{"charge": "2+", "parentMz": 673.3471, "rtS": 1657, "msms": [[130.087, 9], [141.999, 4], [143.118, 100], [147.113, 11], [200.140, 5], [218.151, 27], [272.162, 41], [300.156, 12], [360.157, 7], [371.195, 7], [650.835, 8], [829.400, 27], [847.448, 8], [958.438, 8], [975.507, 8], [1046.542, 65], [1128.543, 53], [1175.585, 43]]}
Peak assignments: {"a1": 143.118, "y9": 1046.542, "b9": 1128.543, "y10": 1175.585, "a2": 272.162, "y2": 218.151, "b2": 300.156, "y1": 147.113, "y1-NH3": 130.087, "y7": 847.448, "y8": 975.507, "b3": 371.195, "internal-PFD": 360.157, "y2-H2O": 200.140}
Match: [Carbamidomethyl]-IEAQNRPFDAK
P(correct): 85%
Modifications: carbamidomethylation on the N-terminus
Elemental formula: C58H92N18O19
Backbone bonds with an ion: 6 of 10
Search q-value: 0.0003
Protein's organism: Mus musculus
Order not fixed by the main ion series: N5-D9

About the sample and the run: Species sampled: Mus musculus. The study examines homozygous knock-in mice carrying the myofibrillar myopathy-associated filamin C p.W2711X truncation to uncover mechanisms of sarcomeric lesion formation. Type I and type II fibers were laser-microdissected from soleus muscle of homozygous and wild-type mice and compared by label-free spectral-counting proteomics. Enzyme: trypsin. Instrument of acquisition: Q Exactive.